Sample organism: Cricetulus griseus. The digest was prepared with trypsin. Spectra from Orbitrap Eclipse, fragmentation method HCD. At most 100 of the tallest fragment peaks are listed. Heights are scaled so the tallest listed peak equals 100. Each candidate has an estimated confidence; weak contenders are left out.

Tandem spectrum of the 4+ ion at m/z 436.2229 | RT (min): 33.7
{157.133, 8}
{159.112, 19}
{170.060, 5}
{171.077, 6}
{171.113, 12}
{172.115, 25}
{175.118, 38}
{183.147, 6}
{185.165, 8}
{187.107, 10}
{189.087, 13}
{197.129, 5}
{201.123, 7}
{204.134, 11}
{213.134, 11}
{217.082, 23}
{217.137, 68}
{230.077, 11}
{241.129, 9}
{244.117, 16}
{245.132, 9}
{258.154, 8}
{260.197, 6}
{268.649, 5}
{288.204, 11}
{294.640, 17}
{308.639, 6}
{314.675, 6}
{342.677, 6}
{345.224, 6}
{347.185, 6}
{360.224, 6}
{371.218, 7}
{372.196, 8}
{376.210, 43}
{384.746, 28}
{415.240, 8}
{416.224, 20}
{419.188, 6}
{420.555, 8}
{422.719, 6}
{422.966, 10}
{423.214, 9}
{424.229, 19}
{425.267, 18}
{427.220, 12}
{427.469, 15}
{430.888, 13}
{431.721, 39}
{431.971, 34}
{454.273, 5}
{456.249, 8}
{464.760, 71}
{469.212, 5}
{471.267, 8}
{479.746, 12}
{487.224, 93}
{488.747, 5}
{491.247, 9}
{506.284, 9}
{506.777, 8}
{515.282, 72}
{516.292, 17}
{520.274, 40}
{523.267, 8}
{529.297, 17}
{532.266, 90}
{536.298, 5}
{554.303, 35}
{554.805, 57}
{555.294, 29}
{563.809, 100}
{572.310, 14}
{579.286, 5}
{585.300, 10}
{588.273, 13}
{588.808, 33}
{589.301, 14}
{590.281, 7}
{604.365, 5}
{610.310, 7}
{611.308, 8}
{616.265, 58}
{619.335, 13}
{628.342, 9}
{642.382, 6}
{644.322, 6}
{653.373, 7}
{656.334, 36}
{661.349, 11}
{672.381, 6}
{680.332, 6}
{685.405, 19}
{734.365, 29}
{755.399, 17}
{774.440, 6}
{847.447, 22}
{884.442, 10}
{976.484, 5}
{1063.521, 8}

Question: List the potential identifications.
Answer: TRNDEPTC(cam)GRPLGIR - 0.99

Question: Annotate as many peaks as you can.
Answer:
171.113: int(LG)
175.118: y(1)
230.077: int(ND)
241.129: b(2)-NH3
244.117: b(4)++
258.154: b(2)
288.204: y(2)
308.639: b(5)++
345.224: y(3)
372.196: b(3)
376.210: y(10)+++
384.746: y(7)++
431.721: p-H2O++++
431.971: p-NH3++++
456.249: y(8)-NH3++
464.760: y(8)++
469.212: b(4)-H2O
487.224: b(4)
506.284: y(9)-H2O++
506.777: y(9)-NH3++
515.282: y(9)++
523.267: b(14)+++
554.805: y(10)-H2O++
555.294: y(10)-NH3++
563.809: y(10)++
588.273: a(5)
616.265: b(5)
619.335: y(11)-H2O++
628.342: y(11)++
734.365: y(13)-NH3++
Probable second peptide in the scan: AIRDEAVEHIR (3+), giving y(4) 554.303, b(5) 585.300, y(5) 653.373, b(6) 656.334, b(7) 755.399, b(8) 884.442